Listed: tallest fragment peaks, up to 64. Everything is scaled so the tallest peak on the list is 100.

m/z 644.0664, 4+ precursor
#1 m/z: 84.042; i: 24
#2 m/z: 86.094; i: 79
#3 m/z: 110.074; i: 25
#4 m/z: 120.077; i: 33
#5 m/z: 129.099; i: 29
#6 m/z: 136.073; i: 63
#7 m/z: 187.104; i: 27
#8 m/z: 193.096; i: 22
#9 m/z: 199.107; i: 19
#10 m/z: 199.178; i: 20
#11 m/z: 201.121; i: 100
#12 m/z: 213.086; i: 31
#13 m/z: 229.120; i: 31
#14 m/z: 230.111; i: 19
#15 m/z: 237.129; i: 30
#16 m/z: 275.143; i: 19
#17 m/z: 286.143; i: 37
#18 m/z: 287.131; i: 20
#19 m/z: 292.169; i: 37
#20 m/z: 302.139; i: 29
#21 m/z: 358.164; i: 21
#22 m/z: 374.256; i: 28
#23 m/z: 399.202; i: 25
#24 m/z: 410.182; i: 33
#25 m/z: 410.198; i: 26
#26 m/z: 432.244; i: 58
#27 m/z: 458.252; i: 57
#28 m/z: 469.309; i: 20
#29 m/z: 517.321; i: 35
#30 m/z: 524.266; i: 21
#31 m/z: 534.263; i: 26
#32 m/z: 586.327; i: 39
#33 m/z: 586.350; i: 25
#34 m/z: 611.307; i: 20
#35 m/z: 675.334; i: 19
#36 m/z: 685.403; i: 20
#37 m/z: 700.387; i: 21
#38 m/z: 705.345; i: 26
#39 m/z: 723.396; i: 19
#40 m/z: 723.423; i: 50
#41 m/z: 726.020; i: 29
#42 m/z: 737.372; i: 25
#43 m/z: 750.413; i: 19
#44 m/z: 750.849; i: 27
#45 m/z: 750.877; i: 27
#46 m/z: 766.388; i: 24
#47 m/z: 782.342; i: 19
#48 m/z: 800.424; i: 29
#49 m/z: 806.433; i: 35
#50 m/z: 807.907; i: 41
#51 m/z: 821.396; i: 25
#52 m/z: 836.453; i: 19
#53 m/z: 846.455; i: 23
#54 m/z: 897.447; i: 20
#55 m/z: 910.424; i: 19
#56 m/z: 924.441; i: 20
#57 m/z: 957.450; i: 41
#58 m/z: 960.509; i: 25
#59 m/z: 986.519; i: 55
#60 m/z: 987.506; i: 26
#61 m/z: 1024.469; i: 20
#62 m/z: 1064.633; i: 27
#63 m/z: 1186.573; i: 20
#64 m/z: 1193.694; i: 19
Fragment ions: 432.244 [y4]; 705.345 [y7 +DGT]; 750.849 [y14^2]; 924.441 [y17^2 +AYI]; 229.120 [b2 +DL]; 286.143 [b3 +G]; 302.139 [internal TEA]; 358.164 [internal VEE]; 675.334 [internal PTEAYI]; 110.074 [immonium H]
ID: DLGLPTEAYISVEEVHDDGTPTSK [probable, 90%]
Chemical formula: C111H173N27O43; Calculated mass: 2572.2181 Da; Mass error: +7.2 ppm; Share of listed intensity explained: 15%; Protein: 26S proteasome non-ATPase regulatory subunit 7 (PSMD7, P51665); Position in protein: 130-153; Species: Homo sapiens; Observed mass: 2572.236 Da; Order taken from the database: D1-L2, L4-E7, A8-I10, S11-D17, D18-T20, P21-K24

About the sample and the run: The specimen is from Homo sapiens. Cleavage enzyme: trypsin. Instrument = TripleTOF 5600.